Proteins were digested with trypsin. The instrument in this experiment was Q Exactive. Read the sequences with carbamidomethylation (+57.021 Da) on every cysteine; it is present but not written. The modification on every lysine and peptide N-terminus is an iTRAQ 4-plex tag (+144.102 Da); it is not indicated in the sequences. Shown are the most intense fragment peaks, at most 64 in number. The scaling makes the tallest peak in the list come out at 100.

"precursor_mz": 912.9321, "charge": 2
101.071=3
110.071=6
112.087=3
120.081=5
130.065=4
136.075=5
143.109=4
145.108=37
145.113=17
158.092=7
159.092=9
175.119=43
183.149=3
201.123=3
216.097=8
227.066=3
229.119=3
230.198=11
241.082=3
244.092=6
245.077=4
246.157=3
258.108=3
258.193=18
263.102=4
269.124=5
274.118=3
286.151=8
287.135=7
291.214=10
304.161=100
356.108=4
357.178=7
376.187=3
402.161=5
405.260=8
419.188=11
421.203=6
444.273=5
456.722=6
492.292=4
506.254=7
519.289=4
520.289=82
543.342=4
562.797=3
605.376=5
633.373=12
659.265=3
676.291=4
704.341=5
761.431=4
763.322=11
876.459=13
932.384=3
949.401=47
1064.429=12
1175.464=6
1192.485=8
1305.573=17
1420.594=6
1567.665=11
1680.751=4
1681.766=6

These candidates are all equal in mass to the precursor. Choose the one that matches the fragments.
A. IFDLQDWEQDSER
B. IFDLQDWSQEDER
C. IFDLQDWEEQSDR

Final answer: B, IFDLQDWSQEDER. Matched b and y ions by option: 15 for A, 17 for B and 14 for C.

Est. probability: 99%
Ion assignments:
- immonium Q, 101.07
- immonium R-NH3, 112.09
- immonium F, 120.08
- whole tag, 145.11
- y1-NH3, 158.09
- immonium W, 159.09
- y1, 175.12
- internal DL-CO, 201.12
- internal SQ, 216.10
- internal ED-H2O, 227.07
- internal DL, 229.12
- a1, 230.20
- internal QD, 244.09
- internal ED, 245.08
- internal QE, 258.11
- b1, 258.19
- internal FD, 263.10
- internal WS, 274.12
- y2-H2O, 286.15
- y2-NH3, 287.14
- y2, 304.16
- internal DLQ, 357.18
- internal FDL, 376.19
- y3-NH3, 402.16
- b2, 405.26
- y3, 419.19
- a3, 492.29
- b3, 520.29
- a4, 605.38
- b4, 633.37
- y5-NH3, 659.27
- y5, 676.29
- b5, 761.43
- y6, 763.32
- b6, 876.46
- y7, 949.40
- y8, 1064.43
- y9-NH3, 1175.46
- y9, 1192.49
- y10, 1305.57
- y11, 1420.59
- y12, 1567.67